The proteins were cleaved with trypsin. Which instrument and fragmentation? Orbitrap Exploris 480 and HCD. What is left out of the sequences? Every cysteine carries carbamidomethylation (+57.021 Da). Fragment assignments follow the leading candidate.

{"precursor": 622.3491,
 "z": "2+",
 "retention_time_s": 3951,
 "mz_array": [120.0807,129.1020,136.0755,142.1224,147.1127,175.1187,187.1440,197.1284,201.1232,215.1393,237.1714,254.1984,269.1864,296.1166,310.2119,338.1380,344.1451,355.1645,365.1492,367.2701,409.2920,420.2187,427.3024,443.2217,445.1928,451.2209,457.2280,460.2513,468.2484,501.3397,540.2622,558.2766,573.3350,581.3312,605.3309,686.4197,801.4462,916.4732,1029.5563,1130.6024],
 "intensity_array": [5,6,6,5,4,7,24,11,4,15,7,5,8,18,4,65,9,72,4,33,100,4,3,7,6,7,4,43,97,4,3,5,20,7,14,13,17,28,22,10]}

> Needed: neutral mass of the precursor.
1242.684 Da; that is (m/z − 1.00728) times 2.

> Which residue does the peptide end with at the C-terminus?
Residue: arginine (R).

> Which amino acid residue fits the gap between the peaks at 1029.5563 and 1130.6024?
For a gap of 101.0461, the match is threonine (T), with residue mass 101.0477.

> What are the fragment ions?
| m/z | ion |
|---|---|
| 175.1187 | y1 |
| 187.1440 | a2 |
| 197.1284 | b2-H2O |
| 215.1393 | b2 |
| 310.2119 | b3-H2O |
| 344.1451 | internal LDD |
| 443.2217 | y4-NH3 |
| 445.1928 | internal TLDD |
| 457.2280 | internal LDDI |
| 460.2513 | y4 |
| 540.2622 | b5-H2O |
| 558.2766 | b5 |
| 573.3350 | y5 |
| 686.4197 | y6 |
| 801.4462 | y7 |
| 916.4732 | y8 |
| 1029.5563 | y9 |
| 1130.6024 | y10 |

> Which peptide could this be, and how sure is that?
ITLDDIIPSTR
Confidence: 99%